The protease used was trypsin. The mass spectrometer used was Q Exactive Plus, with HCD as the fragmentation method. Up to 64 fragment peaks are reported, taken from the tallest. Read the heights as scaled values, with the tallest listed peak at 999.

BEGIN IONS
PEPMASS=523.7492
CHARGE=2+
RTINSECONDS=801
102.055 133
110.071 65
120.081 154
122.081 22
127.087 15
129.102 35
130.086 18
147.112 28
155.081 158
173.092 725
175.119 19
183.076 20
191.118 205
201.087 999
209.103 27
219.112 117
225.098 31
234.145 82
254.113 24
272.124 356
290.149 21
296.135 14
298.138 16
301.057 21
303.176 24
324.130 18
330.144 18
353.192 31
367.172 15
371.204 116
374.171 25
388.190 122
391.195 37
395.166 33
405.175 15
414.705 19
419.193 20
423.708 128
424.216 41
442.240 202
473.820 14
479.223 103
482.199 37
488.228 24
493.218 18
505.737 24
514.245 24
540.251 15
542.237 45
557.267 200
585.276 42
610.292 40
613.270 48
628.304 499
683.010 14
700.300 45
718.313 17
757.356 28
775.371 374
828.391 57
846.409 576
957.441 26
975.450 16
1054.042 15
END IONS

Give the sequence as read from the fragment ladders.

The neutral mass of the precursor (m/z 523.7492, 2+) is 1045.484 Da.

Beginning at water plus a proton (19.018), read the y ions from the C-terminus:
y1 147.112: +128.094 = K
y2 234.145: +87.033 = S
y3 371.204: +137.059 = H
y4 442.240: +71.036 = A
y5 557.267: +115.027 = D
y6 628.304: +71.037 = A
y7 775.371: +147.067 = F
y8 846.409: +71.038 = A
y9 975.450: +129.041 = E
Step from the last y ion to MH+: 71.04 = A

b ladder (N-terminus first), start = proton (1.007):
b2 201.087: +200.080 = maybe A + E; order not shown
b3 272.124: +71.037 = A
b4 419.193: +147.069 = F

So the match is AEAFADAHSK, and its mass works out to 1045.483 Da.

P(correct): 0.99
Ions assigned: 102.055 = E immonium; 110.071 = H immonium; 120.081 = F immonium; 129.102 = y_1-H2O; 130.086 = y_1-NH3; 147.112 = y_1; 173.092 = a_2; 183.076 = b_2-H2O; 191.118 = int(AF-CO); 201.087 = b_2; 209.103 = int(AH); 219.112 = int(AF); 225.098 = int(HS); 234.145 = y_2; 254.113 = b_3-H2O; 272.124 = b_3; 290.149 = int(AFA); 296.135 = int(AHS); 324.130 = int(DAH); 353.192 = y_3-H2O; 371.204 = y_3; 388.190 = y_7 2+; 391.195 = a_4; 395.166 = int(ADAH); 405.175 = int(AFAD); 414.705 = y_8-H2O 2+; 419.193 = b_4; 423.708 = y_8 2+; 442.240 = y_4; 479.223 = y_9-H2O 2+; 488.228 = y_9 2+; 557.267 = y_5; 610.292 = y_6-H2O; 628.304 = y_6; 757.356 = y_7-H2O; 775.371 = y_7; 828.391 = y_8-H2O; 846.409 = y_8; 957.441 = y_9-H2O; 975.450 = y_9